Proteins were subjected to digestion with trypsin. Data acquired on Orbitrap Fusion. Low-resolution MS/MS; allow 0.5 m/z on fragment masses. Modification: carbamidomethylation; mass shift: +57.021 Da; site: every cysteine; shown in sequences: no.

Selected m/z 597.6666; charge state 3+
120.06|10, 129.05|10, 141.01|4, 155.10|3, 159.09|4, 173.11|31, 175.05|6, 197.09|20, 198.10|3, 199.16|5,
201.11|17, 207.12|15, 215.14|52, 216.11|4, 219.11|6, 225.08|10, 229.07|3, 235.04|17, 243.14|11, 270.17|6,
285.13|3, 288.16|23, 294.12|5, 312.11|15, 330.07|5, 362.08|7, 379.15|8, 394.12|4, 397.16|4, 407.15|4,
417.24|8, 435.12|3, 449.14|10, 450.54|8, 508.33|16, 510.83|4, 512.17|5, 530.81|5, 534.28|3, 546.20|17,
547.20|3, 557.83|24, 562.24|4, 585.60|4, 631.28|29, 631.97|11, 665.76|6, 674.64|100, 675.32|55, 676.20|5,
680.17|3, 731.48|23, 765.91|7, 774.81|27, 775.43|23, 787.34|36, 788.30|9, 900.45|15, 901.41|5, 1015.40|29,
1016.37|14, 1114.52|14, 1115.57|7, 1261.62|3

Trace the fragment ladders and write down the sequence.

Charge 3+ and m/z 597.6666 put the neutral mass of the precursor at 1789.978 Da.

y series, C-terminal residue first, counted from water plus a proton (19.018):
y1 175.05: +156.03 = R
y2 288.16: +113.11 = L/I
y3 417.24: +129.08 = E
y4 546.20: +128.96 = E
y6 787.34: +241.14 = maybe K/Q + L/I; order not shown
y7 900.45: +113.11 = L/I
y8 1015.40: +114.95 = D
y9 1114.52: +99.12 = V
y10 1261.62: +147.10 = F
From the last y ion to the whole peptide (MH+): 529.37 = a stretch that the mass alone does not identify

b series, read from the N-terminus, beginning at a proton (1.007):
b2 243.14: +242.13 = maybe E + L/I, or K/Q + N; order not shown
b3 330.07: +86.93 = S

Across the two ladders, b 330.07 to the complement of y 1261.62: 200.30 = maybe A + E, or L/I + S, or T + V; order not shown

These steps get as far as <gap 242.13>S<gap 200.30>FVDL<gap 241.14>EELR, leaving the gaps open. I and L are not distinguished.

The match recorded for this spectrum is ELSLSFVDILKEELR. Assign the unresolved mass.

242.13 = EL (calculated 242.127)
200.30 = LS (calculated 200.116)
241.14 = LK (calculated 241.179)
Peptide mass: 1789.983 Da (calculated).

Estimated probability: 99%
Annotation:
ion	m/z
y11 2+	674.64
a2	215.14
y6	787.34
y10 2+	631.28
y8	1015.40
y13 2+	774.81
y9 2+	557.83
y12 2+	731.48
y2	288.16
y4	546.20
y8 2+	508.33
y7	900.45
b3-H2O	312.11
y9	1114.52
y8 isotope	1016.37
b2	243.14
imm F	120.06
b2-H2O	225.08
y6 isotope	788.30
y3	417.24
y13-H2O 2+	765.91
y9 isotope	1115.57
y1	175.05
y2-H2O	270.17
y11-H2O 2+	665.76
b5-H2O	512.17
y7 isotope	901.41
b3	330.07
y6 2+	394.12
y4 isotope	547.20
y10	1261.62